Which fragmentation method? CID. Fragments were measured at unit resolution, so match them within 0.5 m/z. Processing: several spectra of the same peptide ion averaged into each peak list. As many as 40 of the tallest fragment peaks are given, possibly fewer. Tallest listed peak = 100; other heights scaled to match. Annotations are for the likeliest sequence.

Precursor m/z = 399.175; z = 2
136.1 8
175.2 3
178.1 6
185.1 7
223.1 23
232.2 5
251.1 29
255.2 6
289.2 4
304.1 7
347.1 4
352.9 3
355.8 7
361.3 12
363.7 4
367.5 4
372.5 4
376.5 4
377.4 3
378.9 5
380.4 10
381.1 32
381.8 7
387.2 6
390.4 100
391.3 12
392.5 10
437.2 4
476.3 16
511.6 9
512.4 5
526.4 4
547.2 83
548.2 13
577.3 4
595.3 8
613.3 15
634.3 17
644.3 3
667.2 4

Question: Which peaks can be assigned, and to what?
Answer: 175.2 y1 +R, 232.2 y2 +G, 361.3 y3 +E, 476.3 y4 +D, 547.2 y5 +A, 634.3 y6 +S, 251.1 b2 +YS, 437.2 b4 +AD, 304.1 b3-H2O, 223.1 a2, 595.3 a6, 390.4 parent-H2O^2+

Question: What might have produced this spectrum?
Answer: YSADEGR
Confidence in the match: confident, 99%

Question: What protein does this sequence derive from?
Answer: Vacuolar protein sorting/targeting protein 10 (vps10, O42930), residues 1154 to 1160.

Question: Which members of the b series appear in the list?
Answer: b2 and b4.

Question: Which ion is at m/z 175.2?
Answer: The peak at m/z 175.2 is the ion y1, which here means the last residue (R), charge 1+.